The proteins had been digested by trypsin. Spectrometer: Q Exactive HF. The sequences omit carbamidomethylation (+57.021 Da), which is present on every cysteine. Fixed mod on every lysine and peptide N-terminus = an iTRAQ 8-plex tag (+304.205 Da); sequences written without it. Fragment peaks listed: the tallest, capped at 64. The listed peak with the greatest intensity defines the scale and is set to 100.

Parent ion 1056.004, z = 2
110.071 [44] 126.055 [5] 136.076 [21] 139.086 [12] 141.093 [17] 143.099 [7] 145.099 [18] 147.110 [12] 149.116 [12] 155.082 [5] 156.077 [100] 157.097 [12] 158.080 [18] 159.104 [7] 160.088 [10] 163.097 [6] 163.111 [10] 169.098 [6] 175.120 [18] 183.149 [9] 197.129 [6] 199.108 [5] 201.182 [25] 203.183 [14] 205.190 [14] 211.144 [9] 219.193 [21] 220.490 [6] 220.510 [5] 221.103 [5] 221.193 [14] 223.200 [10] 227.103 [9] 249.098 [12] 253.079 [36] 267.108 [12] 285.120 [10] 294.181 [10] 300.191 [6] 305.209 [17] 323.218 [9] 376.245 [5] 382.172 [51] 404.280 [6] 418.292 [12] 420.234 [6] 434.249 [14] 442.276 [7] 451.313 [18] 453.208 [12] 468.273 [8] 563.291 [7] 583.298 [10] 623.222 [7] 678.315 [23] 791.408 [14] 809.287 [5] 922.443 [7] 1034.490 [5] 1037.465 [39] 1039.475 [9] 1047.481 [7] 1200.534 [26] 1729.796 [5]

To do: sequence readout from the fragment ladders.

Precursor m/z 1056.004 at 2+ works out to 2109.993 Da neutral mass.

y series read C-terminus first; origin at water plus a proton (19.018):
y1 156.077: +137.059 = H
y2 285.120: +129.043 = E
y3 382.172: +97.052 = P
y4 453.208: +71.036 = A
MH+ exceeds the last y ion by 1657.79, corresponding to residues not identified by this step

b series, read from the N-terminus, beginning at a proton (1.007):
b1 434.249: +433.242 = E with the terminal +304.21
b2 563.291: +129.042 = E
b3 678.315: +115.024 = D
b4 791.408: +113.093 = L/I
b5 922.443: +131.035 = M
b6 1037.465: +115.022 = D
b7 1200.534: +163.069 = Y

Joining the ladders at b 1200.534 and y 453.208: 458.27 = residues not identified by this step

So far the sequence reads EEDLMDY[gap 458.27]APEH, with masses in place of the unread parts. Any L could be I.

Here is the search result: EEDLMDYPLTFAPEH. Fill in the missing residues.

The gap of 458.27 is PLTF, calculated 458.253.
Its calculated mass is 2109.987 Da, and the precursor gives 2109.993.

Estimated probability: 99%
Fragment annotation: 110.071 H immonium; 136.076 Y immonium; 156.077 y1; 169.098 int(AP); 183.149 int(PL-CO); 199.108 int(PE-CO); 211.144 int(PL); 227.103 int(PE); 267.108 y2-H2O; 285.120 y2; 305.209 intact tag; 382.172 y3; 434.249 b1; 453.208 y4; 563.291 b2; 678.315 b3; 791.408 b4; 922.443 b5; 1037.465 b6; 1047.481 precursor-NH3²⁺; 1200.534 b7; 1729.796 b12